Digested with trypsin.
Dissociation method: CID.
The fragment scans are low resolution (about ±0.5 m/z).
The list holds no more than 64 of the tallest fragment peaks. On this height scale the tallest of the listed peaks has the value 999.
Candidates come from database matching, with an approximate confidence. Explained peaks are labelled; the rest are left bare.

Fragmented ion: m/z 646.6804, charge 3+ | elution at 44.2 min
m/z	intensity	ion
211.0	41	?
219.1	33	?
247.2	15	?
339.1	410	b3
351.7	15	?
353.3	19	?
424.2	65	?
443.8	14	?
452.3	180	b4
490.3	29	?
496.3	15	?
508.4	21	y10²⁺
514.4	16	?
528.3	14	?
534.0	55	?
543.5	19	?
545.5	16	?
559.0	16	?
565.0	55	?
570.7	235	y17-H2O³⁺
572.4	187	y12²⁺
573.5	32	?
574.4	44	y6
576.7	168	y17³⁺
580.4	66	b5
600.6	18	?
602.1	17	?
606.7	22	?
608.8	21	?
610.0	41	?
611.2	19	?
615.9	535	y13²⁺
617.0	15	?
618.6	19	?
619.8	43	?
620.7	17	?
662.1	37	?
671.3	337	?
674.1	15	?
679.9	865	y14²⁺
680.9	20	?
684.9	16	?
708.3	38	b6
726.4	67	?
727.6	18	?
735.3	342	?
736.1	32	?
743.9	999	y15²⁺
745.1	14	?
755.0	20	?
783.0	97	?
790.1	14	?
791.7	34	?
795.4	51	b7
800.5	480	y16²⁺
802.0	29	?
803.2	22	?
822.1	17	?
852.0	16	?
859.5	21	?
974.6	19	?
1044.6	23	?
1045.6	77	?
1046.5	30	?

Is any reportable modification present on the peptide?
The answer is yes: cyclisation to pyroglutamate on the N-terminus.

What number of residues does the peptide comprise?
19 residues.

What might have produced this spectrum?
* [Gln->pyro-Glu]-QVQLQQSGAELAKPGSSVK: 99%